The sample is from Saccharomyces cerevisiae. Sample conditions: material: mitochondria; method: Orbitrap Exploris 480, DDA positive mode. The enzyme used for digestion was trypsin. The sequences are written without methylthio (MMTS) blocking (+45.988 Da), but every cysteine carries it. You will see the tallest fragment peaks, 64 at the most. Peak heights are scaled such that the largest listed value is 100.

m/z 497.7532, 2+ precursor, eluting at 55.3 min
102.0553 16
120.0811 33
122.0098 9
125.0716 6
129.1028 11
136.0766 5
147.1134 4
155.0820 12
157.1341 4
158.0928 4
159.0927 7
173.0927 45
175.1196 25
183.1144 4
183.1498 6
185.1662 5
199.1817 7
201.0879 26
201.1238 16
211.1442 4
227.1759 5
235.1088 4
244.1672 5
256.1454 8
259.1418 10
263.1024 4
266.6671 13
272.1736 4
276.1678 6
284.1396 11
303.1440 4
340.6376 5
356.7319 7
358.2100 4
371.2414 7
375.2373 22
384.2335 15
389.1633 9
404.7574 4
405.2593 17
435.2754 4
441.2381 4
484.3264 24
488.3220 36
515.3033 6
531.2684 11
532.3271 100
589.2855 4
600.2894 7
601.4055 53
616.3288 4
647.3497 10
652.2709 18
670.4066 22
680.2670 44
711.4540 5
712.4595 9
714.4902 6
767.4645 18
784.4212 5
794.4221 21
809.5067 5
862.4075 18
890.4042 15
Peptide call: AEFDPFIR (near certain, 99%)
Elemental formula: C47H67N11O13; Calculated monoisotopic mass: 993.4920 Da; Mass error: -0.1 ppm; Share of listed intensity explained: 35%; Bond coverage: 5 of 7; Protein match: Leucine aminopeptidase 2 (LAP2, Q10740); Protein positions: 447-454; Organism: Saccharomyces cerevisiae; Observed mass: 993.492 Da; Order not shown by the fragments: A1-E2, F6-I7
Fragment annotation:
imm(E)	102.0553
imm(F)	120.0811
y1-NH3	158.0928
a2	173.0927
y1	175.1196
b2	201.0879
y4²⁺	266.6671
y3	435.2754
y4-NH3	515.3033
y4	532.3271
y5	647.3497
y6	794.4221